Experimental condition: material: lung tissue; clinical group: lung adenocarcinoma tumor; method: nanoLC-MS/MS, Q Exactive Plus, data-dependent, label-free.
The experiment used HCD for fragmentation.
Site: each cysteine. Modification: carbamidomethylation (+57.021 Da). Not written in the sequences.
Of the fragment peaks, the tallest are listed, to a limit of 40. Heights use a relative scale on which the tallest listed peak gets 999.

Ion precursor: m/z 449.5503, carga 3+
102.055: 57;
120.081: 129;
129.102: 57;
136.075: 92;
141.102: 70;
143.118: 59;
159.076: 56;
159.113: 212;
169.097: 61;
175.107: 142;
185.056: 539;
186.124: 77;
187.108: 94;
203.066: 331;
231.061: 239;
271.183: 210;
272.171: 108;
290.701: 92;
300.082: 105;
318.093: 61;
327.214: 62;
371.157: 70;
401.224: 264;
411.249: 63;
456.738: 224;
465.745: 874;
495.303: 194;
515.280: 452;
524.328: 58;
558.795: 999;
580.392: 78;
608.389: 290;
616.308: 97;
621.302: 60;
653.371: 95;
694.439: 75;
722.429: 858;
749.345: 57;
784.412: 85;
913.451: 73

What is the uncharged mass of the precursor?
The neutral mass is 1345.629 Da, from (m/z − 1.00728) × 3.

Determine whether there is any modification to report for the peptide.
No, none to report.

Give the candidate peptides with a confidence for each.
DDSVEMEIRPR
Probability: 99%

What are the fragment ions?
y9^2 = 558.80, y7^2 = 465.75, y8^2 = 515.28, a2 = 203.07, y6^2 = 401.22, b2 = 231.06, y7-18^2 = 456.74, int(SV-28) = 159.11, y4^2 = 271.18, y2 = 272.17, b3-18 = 300.08, y10^2 = 616.31, y5-17 = 653.37, int(SV) = 187.11, y6-17 = 784.41, y7-17 = 913.45, y3-17 = 411.25, b3 = 318.09, int(SV-18) = 169.10, y4-17 = 524.33, immonium E = 102.06

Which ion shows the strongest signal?
The peak at m/z 558.795 is the ion y9^2, which here means the last 9 residues (SVEMEIRPR), charge 2+.

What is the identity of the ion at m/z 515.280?
The peak at m/z 515.280 comes from y8^2, that is, the last 8 residues (VEMEIRPR), charge 2+.

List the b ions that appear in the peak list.
b2 and b3.